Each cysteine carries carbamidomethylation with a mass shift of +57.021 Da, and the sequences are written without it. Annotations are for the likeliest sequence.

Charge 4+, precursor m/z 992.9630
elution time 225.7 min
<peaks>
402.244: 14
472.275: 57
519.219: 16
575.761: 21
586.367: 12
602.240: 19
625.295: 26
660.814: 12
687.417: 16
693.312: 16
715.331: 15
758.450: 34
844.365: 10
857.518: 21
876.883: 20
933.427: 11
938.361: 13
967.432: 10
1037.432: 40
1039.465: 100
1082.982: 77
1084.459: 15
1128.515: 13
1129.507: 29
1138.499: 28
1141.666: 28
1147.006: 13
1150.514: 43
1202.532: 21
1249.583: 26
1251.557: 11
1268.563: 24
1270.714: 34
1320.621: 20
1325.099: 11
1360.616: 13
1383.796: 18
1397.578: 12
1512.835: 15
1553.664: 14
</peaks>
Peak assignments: 472.275 [y4], 519.219 [b6], 693.312 [y20+++], 876.883 [y17++], 933.427 [y18++], 938.361 [b10], 1037.432 [b11], 1039.465 [y20++], 1082.982 [y21++], 1138.499 [y22-NH3++], 1147.006 [y22++], 1150.514 [b12], 1202.532 [y23-NH3++], 1249.583 [b13], 1268.563 [y24++], 1320.621 [b14], 1325.099 [y25++], 1360.616 [y26++], 1397.578 [y13], 1553.664 [y15]
Interpretation: AGGFDATSCAVLVALDQQSPDIAQGVDEADDHAGDPLDK
ID confidence: probable, 90%
Other candidates: none close
Formula: C166H258N46O65S | Calculated monoisotopic mass: 3967.8018 Da | Mass error: +5.3 ppm | Explained intensity: 61% | Backbone bonds with an ion: 15 of 38 | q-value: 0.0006 | Precursor neutral mass: 3967.823 Da | Residues whose order the peaks leave open: A1-A6, T7-A10, D16-Q17, P20-D21, A23-Q24, G25-V26, D27-D35, P36-K39

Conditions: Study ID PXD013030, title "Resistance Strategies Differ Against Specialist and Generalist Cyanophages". The sample: organism: Synechococcus; treatment: cyanophage infection. Protease used: trypsin. Instrument: Q Exactive, HCD.